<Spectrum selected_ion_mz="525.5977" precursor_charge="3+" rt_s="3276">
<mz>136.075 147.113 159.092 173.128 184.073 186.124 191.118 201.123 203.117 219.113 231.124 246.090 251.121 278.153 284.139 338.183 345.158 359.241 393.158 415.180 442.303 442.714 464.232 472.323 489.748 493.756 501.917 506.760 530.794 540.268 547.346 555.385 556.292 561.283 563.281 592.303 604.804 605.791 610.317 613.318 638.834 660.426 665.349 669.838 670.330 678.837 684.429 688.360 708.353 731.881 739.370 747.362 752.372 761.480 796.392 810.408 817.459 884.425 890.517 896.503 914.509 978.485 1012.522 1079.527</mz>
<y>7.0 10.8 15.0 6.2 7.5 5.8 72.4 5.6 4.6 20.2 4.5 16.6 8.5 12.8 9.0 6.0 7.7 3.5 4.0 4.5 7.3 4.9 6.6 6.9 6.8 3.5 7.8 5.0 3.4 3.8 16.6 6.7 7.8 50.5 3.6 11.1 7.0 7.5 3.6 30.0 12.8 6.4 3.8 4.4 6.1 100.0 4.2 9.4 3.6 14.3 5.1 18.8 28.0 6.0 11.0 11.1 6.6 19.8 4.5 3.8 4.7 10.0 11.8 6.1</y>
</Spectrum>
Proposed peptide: AFMNVKHWPWMK
Match probability: 0.99
Other contenders: -
Formula: C76H107N19O14S2; Calculated monoisotopic mass: 1573.7686 Da; Error: +1.7 ppm; Share of listed intensity explained: 66%; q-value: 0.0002; Neutral mass: 1573.771 Da; Stretches of unproven order: none
Assignments: y1 = 147.113; y2 = 278.153; y3 = 464.232; y4 = 561.283; y5 = 747.362; y6 = 884.425; y6++ = 442.714; y7 = 1012.522; y7++ = 506.760; y8++ = 556.292; y9++ = 613.318; y10++ = 678.837; y11++ = 752.372; y11+++ = 501.917; b2 = 219.113; y9-NH3++ = 604.804; y10-NH3++ = 670.330; b7-H2O = 810.408; a2 = 191.118; internal MN = 246.090; internal WP = 284.139; internal MNV = 345.158; internal FMN = 393.158; internal PWM = 415.180; imm W = 159.092

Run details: The sample derives from Mus musculus. Sample details: material: tibialis anterior muscle (pooled); extract: diGly (K-ε-GG) ubiquitin remnant peptide enrichment. Digestion was done with trypsin. Peptides were fragmented with HCD and the spectra were recorded on Orbitrap Fusion Lumos.